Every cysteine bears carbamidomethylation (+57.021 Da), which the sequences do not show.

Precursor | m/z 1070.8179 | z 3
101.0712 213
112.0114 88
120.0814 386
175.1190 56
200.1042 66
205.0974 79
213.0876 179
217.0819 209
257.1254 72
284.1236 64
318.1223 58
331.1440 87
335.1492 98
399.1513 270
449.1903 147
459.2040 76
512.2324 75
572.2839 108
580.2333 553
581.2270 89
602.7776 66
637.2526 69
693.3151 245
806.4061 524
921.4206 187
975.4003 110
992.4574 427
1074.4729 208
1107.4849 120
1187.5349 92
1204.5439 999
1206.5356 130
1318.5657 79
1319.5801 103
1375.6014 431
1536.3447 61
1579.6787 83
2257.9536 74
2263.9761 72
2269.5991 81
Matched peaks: 175.1190 y1 +R; 335.1492 y2 +C; 449.1903 y3 +N; 580.2333 y4 +M; 693.3151 y5 +I; 806.4061 y6 +L; 921.4206 y7 +D; 992.4574 y8 +A; 1107.4849 y9 +D; 1204.5439 y10 +P; 602.7776 y10^2; 1318.5657 y11 +N; 1375.6014 y12 +G; 1579.6787 y14 +GF; 331.1440 b3 +MAQ; 459.2040 b4 +Q; 572.2839 b5 +L; 975.4003 b9; 1074.4729 b10 +V; 1187.5349 b11 +I; 318.1223 y2-NH3; 200.1042 int. AQ; 205.0974 int. GF; 213.0876 int. PD; 217.0819 int. SE; 257.1254 int. QQ; 284.1236 int. PDA; 399.1513 int. PDAD; 512.2324 int. PDADL; 101.0712 imm Q; 120.0814 imm F; 1319.5801 y11 M+1
First choice: MAQQLGCDAVIVSEEGFGNPDADLIMNCR - high, 99%
Modifications: only the fixed ones | Precursor error: +2.1 ppm | Explained intensity: 91% | Backbone bonds with an ion: 19 of 28 | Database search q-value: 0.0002 | Neutral mass: 3209.432 Da | Order taken from the database: M1-Q3, G6-A9, V12-E15, G16-F17

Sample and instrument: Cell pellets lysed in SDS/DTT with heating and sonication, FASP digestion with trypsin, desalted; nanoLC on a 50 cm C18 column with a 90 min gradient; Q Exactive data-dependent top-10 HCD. The sample: organism: Treponema pedis; material: cell pellet. Proteins were cut into peptides with trypsin. MS/MS acquired on Q Exactive.